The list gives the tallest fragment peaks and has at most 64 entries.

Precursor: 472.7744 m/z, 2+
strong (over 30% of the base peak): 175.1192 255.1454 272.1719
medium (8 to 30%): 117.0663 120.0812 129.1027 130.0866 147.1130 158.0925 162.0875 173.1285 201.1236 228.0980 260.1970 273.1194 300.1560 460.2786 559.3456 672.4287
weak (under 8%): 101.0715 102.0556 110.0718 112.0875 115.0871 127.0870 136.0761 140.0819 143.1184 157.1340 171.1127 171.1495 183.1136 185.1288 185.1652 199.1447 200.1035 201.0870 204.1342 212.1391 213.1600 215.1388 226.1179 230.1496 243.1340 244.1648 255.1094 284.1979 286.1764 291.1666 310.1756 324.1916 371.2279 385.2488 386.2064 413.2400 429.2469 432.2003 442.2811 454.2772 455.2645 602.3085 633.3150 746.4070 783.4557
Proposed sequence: [+57.0215]-SQIVAEIK
Confidence: low
Runners-up: [+57.0215]-SQIVAELK - very low
Neutral mass: 943.534 Da
Fragment matches for the first candidate: 101.0715 Q immonium, 102.0556 E immonium, 117.0663 a1+, 129.1027 y1-H2O+, 130.0866 y1-NH3+, 147.1130 y1+, 255.1094 b2-H2O+, 260.1970 y2+, 273.1194 b2+, 284.1979 int(IVA), 300.1560 int(VAE), 371.2279 y3-H2O+, 386.2064 b3+, 413.2400 int(IVAE), 460.2786 y4+, 559.3456 y5+, 672.4287 y6+, 783.4557 y7-NH3+

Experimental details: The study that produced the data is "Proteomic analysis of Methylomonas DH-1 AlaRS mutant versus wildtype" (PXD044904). The sample originates from Methylomonas sp. Recorded for this sample: strain: DH-1; material: cells; medium: nitrate mineral salts medium with 20% methane. The protease used was trypsin. Spectra from Q Exactive Plus, fragmentation method HCD.